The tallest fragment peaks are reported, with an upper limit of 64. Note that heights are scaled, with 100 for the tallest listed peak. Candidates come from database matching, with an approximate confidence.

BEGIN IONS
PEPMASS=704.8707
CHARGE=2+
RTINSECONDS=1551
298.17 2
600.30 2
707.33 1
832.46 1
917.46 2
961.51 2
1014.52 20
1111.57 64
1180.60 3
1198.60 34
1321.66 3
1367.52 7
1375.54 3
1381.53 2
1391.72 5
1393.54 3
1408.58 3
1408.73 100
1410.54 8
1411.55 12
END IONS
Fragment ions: 917.46 (y9); 1014.52 (y10); 1111.57 (y11); 1198.60 (y12); 298.17 (b3); 1180.60 (y12-H2O); 1408.73 (precursor)
Rank 1: PISPPGSELAAVDR, 0.90
Chemical formula: C61H101N17O21; Precursor mass error: -6.3 ppm; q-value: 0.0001; Source protein: Tubulin alpha chain (PDIGIT_LOCUS4591, A0A9W4UB85); Location: 361-374; Neutral mass: 1407.727 Da

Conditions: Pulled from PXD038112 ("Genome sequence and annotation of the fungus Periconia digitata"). Taxon: Periconia digitata. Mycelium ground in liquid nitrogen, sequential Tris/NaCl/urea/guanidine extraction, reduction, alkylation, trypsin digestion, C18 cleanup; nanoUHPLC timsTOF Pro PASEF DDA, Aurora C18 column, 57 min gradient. Peptides were produced with trypsin as the protease. These spectra were measured on timsTOF Pro.